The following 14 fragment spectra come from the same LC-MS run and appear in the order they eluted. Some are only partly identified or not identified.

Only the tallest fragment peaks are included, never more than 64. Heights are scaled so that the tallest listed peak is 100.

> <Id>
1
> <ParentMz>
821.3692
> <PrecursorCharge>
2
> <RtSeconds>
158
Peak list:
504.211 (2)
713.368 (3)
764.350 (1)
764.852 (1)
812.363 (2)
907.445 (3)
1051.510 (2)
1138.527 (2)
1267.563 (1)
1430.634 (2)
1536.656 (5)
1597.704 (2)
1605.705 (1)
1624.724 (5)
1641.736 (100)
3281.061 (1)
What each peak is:
ion	m/z
b(4)	504.211
y(7)	713.368
y(15)^2	764.350
y(15)^2 M+1	764.852
p-H2O^2	812.363
y(9)	907.445
y(11)	1051.510
y(12)	1138.527
y(13)	1267.563
y(14)	1430.634
p	1641.736
Putative peptide: (+57.02)-GPYESGSGHSSGLGHR 40%

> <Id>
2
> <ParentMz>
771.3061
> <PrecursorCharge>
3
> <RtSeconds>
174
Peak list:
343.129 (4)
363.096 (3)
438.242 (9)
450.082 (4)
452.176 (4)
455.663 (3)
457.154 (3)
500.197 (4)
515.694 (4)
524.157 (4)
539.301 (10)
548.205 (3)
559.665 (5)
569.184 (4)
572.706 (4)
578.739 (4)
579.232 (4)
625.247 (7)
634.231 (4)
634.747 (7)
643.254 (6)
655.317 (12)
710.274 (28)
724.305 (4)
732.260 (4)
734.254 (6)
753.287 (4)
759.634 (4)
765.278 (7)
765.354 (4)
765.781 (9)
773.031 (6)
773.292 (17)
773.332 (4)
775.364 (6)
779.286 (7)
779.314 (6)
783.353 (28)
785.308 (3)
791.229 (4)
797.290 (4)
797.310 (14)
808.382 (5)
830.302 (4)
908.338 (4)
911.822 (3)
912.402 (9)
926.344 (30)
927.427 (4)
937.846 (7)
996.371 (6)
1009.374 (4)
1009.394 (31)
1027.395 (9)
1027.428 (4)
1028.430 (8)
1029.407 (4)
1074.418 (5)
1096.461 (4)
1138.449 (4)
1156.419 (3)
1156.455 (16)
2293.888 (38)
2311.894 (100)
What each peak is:
ion	m/z
y(4)	438.242
y(5)	539.301
y(10)^2	578.739
b(10)-H2O^2	634.231
y(11)-NH3^2	634.747
b(10)^2	643.254
b(5)	710.274
b(12)^2	765.278
y(7)-H2O	765.354
b(12)^2 M+1	765.781
b(6)-H2O	779.286
y(7)	783.353
b(6)	797.310
b(7)-H2O	908.338
y(8)	912.402
b(7)	926.344
b(15)^2	937.846
b(8)-H2O	1009.394
b(8)	1027.395
y(9)	1027.428
b(18)-H2O^2	1074.418
b(9)-H2O	1138.449
b(9)	1156.455
p	2311.894
Putative peptide: (+57.02)-HQEEESETEEDEEDTPGHK 55%; alternatively H(+57.02)QEEESETEEDEEDTPGHK 10%
Positional isomers that this scan does not fully resolve.

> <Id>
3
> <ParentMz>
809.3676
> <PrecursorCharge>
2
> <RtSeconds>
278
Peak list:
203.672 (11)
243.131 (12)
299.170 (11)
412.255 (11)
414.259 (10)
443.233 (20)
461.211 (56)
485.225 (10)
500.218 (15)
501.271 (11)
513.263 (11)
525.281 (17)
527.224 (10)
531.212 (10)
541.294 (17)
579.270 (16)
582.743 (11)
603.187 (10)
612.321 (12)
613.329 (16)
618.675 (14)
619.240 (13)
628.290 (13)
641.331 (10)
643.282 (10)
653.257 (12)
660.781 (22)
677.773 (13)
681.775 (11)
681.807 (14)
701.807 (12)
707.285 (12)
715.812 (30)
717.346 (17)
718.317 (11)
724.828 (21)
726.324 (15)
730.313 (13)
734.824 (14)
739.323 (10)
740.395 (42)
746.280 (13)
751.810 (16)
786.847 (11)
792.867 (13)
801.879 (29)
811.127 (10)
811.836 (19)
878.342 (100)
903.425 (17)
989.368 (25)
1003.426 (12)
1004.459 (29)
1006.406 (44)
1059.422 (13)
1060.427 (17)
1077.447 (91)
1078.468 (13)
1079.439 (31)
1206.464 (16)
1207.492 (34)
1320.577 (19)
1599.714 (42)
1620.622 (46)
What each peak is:
ion	m/z
b(3)	299.170
b(4)	412.255
y(3)	461.211
b(5)	541.294
y(11)-NH3^2	715.812
y(5)	718.317
b(7)	740.395
y(6)	878.342
y(7)-NH3	989.368
y(7)	1006.406
y(8)-H2O	1059.422
y(8)-NH3	1060.427
y(8)	1077.447
y(9)	1206.464
Putative peptide: VAQLEAQC(+57.02)QEPC(+57.02)K(+57.02) 40%; alternatively VAQLEAQC(+57.02)QE(+57.02)PC(+57.02)K 5%
Positional isomers that this scan does not fully resolve.

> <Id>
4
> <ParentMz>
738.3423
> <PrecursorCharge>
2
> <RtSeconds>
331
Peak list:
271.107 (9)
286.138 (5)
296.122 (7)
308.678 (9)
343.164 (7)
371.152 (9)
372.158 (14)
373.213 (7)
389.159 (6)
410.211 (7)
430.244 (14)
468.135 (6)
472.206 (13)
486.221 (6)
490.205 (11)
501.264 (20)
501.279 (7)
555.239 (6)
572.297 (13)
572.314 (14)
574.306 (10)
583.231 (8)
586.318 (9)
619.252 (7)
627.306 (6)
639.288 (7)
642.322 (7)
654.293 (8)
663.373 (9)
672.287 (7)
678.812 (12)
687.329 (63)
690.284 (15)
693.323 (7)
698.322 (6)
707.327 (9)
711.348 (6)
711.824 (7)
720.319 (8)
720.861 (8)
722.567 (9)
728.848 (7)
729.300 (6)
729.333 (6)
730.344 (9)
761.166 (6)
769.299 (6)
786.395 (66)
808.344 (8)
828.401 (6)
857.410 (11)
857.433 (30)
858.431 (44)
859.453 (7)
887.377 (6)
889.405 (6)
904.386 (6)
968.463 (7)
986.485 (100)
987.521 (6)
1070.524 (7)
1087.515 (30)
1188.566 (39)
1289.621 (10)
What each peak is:
ion	m/z
internal AVD	286.138
b(4)-H2O	371.152
b(4)	389.159
b(5)-H2O	472.206
b(5)	490.205
y(5)	501.264
y(6)	572.297
b(6)	619.252
b(7)-H2O	672.287
y(7)	687.329
b(7)	690.284
p-H2O^2	729.333
y(8)	786.395
y(9)	857.433
b(9)	904.386
y(10)-H2O	968.463
y(10)	986.485
y(11)	1087.515
y(12)	1188.566
y(13)	1289.621
Putative peptide: GETTTEAVDAAT(-18.01)AEK 60%; alternatively GETTTEAVDAATAE(-18.01)K 30%
Positional isomers that this scan does not fully resolve.

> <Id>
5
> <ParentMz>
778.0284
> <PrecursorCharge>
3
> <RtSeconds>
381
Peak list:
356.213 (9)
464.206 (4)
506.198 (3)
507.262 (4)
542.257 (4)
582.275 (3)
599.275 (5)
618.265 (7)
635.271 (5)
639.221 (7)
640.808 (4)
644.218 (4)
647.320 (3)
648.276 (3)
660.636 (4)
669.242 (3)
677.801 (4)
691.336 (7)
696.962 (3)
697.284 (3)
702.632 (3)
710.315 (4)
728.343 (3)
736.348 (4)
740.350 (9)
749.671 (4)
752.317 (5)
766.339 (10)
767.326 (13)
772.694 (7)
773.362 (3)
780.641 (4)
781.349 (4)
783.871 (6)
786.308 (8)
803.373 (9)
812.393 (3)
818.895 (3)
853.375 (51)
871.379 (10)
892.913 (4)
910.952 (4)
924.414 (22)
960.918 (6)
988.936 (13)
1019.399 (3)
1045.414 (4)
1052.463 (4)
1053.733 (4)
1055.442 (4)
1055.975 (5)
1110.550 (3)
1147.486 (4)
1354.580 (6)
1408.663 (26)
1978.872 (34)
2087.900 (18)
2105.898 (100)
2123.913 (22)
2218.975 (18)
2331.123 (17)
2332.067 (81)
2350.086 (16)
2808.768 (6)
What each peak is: -
Putative peptide: unknown

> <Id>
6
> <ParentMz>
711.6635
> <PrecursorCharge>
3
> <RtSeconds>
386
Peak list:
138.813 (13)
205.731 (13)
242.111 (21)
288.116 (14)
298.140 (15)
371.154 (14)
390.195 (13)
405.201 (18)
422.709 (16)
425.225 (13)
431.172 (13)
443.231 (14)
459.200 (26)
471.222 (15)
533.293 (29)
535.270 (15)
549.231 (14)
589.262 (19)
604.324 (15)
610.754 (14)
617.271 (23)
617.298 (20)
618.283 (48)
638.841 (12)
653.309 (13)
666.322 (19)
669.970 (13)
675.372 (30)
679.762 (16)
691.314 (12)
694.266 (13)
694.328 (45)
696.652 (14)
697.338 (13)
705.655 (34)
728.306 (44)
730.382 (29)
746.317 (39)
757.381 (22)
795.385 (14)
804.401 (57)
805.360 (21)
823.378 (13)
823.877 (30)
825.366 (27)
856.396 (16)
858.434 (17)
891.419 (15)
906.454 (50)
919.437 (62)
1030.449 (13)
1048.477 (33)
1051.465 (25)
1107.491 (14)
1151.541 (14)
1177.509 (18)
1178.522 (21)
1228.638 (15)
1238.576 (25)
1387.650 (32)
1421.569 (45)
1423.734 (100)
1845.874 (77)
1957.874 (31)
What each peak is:
ion	m/z
b(2)	288.116
b(3)-H2O	371.154
y(3)	405.201
y(4)	533.293
y(10)^2	589.262
y(5)	604.324
b(5)	617.271
y(6)	675.372
y(12)^2	694.328
p-H2O^3	705.655
b(6)-H2O	728.306
b(6)	746.317
y(7)	804.401
y(14)^2	823.378
b(7)-H2O	825.366
b(15)-NH3^2	856.396
y(8)	919.437
y(9)-H2O	1030.449
y(9)	1048.477
y(10)	1177.509
y(10) M+1	1178.522
y(12)	1387.650
y(16)	1845.874
y(17)-NH3	1957.874
Putative peptide: (+57.02)-TETVEEPLEEDEAAKEEK 55%; alternatively TE(+57.02)TVEEPLEEDEAAKEEK 15%
Positional isomers that this scan does not fully resolve.

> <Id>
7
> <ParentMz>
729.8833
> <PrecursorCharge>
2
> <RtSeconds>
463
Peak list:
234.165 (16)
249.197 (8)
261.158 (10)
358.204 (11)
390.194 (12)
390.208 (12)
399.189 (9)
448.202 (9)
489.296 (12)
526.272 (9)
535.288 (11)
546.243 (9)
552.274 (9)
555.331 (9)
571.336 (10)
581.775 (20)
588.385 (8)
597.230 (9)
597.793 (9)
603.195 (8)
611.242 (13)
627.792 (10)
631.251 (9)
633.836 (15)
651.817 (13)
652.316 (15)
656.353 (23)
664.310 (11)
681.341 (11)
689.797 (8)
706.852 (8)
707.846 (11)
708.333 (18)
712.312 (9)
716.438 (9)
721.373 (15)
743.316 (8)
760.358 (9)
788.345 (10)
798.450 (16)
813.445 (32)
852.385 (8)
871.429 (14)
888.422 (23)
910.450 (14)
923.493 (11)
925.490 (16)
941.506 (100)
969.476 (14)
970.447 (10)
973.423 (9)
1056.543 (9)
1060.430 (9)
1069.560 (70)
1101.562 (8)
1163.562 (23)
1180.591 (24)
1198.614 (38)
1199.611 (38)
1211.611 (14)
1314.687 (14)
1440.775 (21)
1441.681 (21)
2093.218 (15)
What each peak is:
ion	m/z
b(2)	261.158
y(3)-H2O	358.204
b(3)	390.208
y(4)	489.296
y(9)-H2O^2	526.272
y(9)^2	535.288
y(5)-NH3	571.336
y(11)^2	656.353
y(6)	716.438
p-NH3^2	721.373
y(7)	813.445
y(8)-H2O	923.493
y(8)	941.506
b(8)	970.447
y(9)	1069.560
y(10)-H2O	1180.591
y(10)	1198.614
y(10) M+1	1199.611
b(10)	1211.611
Putative peptide: FLEQQN(-17.03)QVLQTK 25%; alternatively FLEQQNQVLQ(-17.03)TK 20%; alternatively FLEQQNQ(-17.03)VLQTK 15%
Positional isomers that this scan does not fully resolve.

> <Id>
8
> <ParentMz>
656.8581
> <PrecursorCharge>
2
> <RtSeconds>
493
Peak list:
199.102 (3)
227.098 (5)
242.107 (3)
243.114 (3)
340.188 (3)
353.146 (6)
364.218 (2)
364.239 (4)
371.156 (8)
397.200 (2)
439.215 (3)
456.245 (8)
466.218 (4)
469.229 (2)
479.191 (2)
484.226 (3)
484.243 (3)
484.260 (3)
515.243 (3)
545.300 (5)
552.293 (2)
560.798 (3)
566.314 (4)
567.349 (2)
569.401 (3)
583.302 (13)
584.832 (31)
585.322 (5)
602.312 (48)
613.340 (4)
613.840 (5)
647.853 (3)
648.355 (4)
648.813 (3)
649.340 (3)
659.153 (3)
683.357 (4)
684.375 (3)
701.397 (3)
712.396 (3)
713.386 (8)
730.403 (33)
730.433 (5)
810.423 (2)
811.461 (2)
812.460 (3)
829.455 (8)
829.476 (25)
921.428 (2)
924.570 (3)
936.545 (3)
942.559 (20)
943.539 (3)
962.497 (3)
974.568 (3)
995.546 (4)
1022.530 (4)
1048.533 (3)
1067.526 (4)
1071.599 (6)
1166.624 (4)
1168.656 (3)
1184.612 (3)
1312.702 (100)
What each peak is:
ion	m/z
internal PEL	340.188
b(4)-H2O	353.146
b(4)	371.156
a(5)	456.245
b(5)	484.243
internal PELVK	567.349
b(6)	583.302
y(11)^2	584.832
y(6)	602.312
y(12)^2	613.340
y(12)^2 M+1	613.840
p-H2O^2	647.853
p-NH3^2	648.355
y(7)-H2O	712.396
y(7)-NH3	713.386
y(7)	730.403
y(8)-H2O	811.461
y(8)-NH3	812.460
y(8)	829.476
y(9)	942.559
b(10)-H2O	962.497
b(11)	1067.526
y(10)	1071.599
y(11)	1168.656
p	1312.702
Putative peptide: SGPELVKPGDSVK 99%

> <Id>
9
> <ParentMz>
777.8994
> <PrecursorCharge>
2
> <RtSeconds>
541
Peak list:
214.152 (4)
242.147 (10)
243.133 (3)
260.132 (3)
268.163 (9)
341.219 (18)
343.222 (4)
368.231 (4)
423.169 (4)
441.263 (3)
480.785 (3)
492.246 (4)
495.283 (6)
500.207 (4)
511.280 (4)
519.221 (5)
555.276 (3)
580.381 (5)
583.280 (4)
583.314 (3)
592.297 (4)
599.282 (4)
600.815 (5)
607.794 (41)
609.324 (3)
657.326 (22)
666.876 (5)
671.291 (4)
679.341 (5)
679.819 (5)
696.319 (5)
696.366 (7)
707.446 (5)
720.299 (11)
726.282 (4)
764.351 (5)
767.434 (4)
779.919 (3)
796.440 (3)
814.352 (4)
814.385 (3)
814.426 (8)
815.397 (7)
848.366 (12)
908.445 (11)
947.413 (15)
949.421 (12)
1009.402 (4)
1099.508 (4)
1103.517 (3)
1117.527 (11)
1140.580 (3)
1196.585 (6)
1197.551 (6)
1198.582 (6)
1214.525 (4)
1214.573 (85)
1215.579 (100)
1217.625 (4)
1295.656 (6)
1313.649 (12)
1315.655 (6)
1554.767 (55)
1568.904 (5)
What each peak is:
ion	m/z
a(2)	214.152
b(2)	242.147
internal PGI	268.163
b(3)	341.219
b(5)	495.283
y(4)	519.221
y(11)-NH3^2	599.282
y(11)^2	607.794
y(12)^2	657.326
b(7)	707.446
y(6)	720.299
y(7)	848.366
y(8)	947.413
y(10)-H2O	1099.508
y(10)	1117.527
y(11)-H2O	1196.585
y(11)-NH3	1197.551
y(11)	1214.573
y(11) M+1	1215.579
y(12)-H2O	1295.656
y(12)	1313.649
Putative peptide: (+57.02)-AIVPGIVQNSPDC(+57.02)K 75%

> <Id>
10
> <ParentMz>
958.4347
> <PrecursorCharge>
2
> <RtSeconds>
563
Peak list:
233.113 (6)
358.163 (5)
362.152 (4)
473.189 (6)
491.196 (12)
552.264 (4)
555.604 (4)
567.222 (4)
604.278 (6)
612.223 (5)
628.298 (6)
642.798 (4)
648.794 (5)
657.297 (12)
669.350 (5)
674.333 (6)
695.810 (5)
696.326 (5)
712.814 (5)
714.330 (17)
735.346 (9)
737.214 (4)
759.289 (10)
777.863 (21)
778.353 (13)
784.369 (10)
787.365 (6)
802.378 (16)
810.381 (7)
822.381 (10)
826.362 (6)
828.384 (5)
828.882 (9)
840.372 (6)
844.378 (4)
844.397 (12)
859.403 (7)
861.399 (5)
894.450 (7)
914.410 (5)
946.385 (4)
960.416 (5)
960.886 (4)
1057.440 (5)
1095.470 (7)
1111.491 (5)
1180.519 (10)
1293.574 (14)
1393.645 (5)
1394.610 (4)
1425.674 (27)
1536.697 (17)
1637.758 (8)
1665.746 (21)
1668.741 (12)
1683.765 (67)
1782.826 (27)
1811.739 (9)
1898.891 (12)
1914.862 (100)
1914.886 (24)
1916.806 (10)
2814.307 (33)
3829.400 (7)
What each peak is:
ion	m/z
y(2)	233.113
internal EEV	358.163
y(3)	362.152
y(4)-H2O	473.189
y(4)	491.196
y(5)	604.278
y(7)-H2O	784.369
b(9)	787.365
y(7)	802.378
b(10)	844.397
y(8)	859.403
b(11)-NH3	914.410
y(12)-H2O	1111.491
b(17)	1425.674
b(18)-H2O	1536.697
b(19)-H2O	1665.746
b(19)	1683.765
b(20)	1782.826
Putative peptide: LYQGGPGGGGSS(-18.01)GGPTIEEVD 25%; alternatively LYQGGPGGGGS(-18.01)SGGPTIEEVD 15%
Positional isomers that this scan does not fully resolve.

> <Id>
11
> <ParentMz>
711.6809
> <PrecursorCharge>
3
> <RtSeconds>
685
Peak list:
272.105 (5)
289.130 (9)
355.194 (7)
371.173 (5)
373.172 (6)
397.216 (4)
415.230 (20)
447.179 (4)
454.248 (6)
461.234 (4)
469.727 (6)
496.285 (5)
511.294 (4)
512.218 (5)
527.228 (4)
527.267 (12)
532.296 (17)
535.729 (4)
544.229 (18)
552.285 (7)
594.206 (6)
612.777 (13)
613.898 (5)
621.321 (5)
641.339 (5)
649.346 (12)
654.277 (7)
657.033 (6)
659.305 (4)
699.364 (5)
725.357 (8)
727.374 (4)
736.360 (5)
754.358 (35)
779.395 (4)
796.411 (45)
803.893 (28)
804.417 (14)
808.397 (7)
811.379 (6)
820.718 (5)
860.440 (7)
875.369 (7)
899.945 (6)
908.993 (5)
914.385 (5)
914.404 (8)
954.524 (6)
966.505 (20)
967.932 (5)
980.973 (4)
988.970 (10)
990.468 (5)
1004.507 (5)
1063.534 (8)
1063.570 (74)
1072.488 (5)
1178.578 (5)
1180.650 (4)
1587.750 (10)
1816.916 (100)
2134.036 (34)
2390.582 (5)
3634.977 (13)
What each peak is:
ion	m/z
a(2)	289.130
internal C(+57.02)PL	371.173
y(4)-H2O	397.216
y(4)	415.230
b(4)	527.267
y(10)^2	532.296
y(5)	552.285
internal PGLPFH	649.346
y(6)	699.364
b(6)	725.357
y(7)-NH3	779.395
y(7)	796.411
y(15)^2	803.893
b(7)-H2O	808.397
y(16)^2	860.440
y(17)-H2O^2	899.945
y(9)	966.505
y(18)^2	988.970
y(10)	1063.570
y(11)	1178.578
y(17)	1816.916
Putative peptide: (+57.02)-VC(+57.02)PLPTTEDPGLPFHPNGK 85%

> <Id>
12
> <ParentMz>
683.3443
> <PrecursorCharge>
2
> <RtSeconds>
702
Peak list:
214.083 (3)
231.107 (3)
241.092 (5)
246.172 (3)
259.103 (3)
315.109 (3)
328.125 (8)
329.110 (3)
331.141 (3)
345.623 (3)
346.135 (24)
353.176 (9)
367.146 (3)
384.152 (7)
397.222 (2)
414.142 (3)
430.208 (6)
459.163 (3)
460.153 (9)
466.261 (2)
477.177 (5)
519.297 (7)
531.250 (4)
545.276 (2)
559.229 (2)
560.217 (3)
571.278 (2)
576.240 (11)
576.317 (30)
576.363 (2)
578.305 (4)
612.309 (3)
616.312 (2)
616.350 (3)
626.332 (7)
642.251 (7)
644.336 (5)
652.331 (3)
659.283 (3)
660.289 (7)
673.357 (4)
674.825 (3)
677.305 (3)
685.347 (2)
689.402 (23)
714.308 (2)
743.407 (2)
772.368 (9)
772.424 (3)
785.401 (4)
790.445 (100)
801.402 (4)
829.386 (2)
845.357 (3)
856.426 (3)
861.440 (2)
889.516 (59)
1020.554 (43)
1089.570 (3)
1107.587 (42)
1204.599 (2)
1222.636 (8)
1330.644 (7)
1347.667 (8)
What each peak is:
ion	m/z
a(2)	231.107
b(2)-H2O	241.092
b(2)	259.103
b(3)-H2O	328.125
b(3)-NH3	329.110
internal LGC(+57.02)	331.141
b(3)	346.135
internal GC(+57.02)LV	430.208
b(4)-H2O	459.163
b(4)-NH3	460.153
b(4)	477.177
y(4)	519.297
b(5)	576.240
y(5)	576.317
b(6)-H2O	659.283
p-NH3^2	674.825
y(6)	689.402
b(7)-H2O	772.368
y(7)	790.445
b(8)-H2O	829.386
y(8)	889.516
y(9)	1020.554
y(10)-H2O	1089.570
y(10)	1107.587
y(11)-NH3	1204.599
Putative peptide: (+57.02)-SNSMVTLGC(+57.02)LVK 65%

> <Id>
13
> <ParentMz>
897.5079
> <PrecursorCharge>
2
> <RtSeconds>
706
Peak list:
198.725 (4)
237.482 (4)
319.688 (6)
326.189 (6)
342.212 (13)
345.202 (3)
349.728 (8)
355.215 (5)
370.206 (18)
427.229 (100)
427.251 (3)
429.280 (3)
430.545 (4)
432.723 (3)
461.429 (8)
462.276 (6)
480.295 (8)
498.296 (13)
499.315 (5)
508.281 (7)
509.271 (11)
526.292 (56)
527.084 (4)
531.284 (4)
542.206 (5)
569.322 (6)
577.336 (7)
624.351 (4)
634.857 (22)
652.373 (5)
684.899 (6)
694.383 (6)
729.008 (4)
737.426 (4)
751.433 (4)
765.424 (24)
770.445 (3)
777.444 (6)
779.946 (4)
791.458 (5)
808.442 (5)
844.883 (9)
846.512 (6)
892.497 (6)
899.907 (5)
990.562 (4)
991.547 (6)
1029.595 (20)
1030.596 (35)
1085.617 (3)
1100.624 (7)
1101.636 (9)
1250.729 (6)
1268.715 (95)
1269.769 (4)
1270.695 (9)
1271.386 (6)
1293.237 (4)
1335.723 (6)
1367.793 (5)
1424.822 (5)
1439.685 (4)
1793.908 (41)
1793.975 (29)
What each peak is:
ion	m/z
y(3)-H2O	342.212
b(4)	370.206
b(5)	427.229
b(6)-H2O	508.281
b(6)	526.292
internal PSITAV	569.322
y(12)-H2O^2	577.336
y(13)^2	634.857
b(8)	694.383
a(9)	737.426
b(9)	765.424
y(10)	1029.595
y(11)	1100.624
y(13)-H2O	1250.729
y(13)	1268.715
y(14)	1367.793
y(15)	1424.822
Putative peptide: (+57.02)-VGGVGVPAAPSITAVTVNK 40%

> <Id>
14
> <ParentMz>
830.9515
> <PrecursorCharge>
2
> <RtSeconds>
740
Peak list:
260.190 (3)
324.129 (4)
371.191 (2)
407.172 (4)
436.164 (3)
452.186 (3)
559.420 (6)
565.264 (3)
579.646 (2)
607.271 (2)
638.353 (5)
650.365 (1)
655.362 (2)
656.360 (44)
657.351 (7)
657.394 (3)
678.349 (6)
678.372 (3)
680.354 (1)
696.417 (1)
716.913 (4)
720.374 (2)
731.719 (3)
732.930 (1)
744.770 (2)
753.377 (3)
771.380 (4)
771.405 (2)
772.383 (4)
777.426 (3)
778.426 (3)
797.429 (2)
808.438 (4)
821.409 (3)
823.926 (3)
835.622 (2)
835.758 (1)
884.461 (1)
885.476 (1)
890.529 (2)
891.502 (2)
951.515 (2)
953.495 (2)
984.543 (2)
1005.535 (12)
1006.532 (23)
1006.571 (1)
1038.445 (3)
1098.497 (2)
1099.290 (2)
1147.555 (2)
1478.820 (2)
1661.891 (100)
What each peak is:
ion	m/z
y(2)	260.190
b(2)	324.129
internal EQI	371.191
b(3)	452.186
b(4)	565.264
y(6)-H2O	638.353
y(6)	656.360
b(5)	678.349
y(7)-H2O	753.377
y(7)	771.380
y(7) M+1	772.383
b(6)	777.426
y(8)	884.461
b(8)	1005.535
Putative peptide: (+57.02)-HEQILVLDPPSDLK 55%; alternatively H(+57.02)EQILVLDPPSDLK 10%; alternatively HE(+57.02)QILVLDPPSDLK 10%
Positional isomers that this scan does not fully resolve.

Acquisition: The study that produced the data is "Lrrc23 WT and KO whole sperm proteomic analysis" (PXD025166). The sample was prepared from Mus musculus. The study asks how loss of LRRC23, a protein needed to stabilise the sperm axoneme, changes the sperm proteome. Whole sperm from Lrrc23 wild-type and knockout mice were compared by label-free proteomics, one run per genotype. Conditions of this sample: material: sperm; genotype: Lrrc23 knockout; extract: urea lysate, trypsin digest. Proteins were proteolysed with trypsin. Spectra from timsTOF Pro.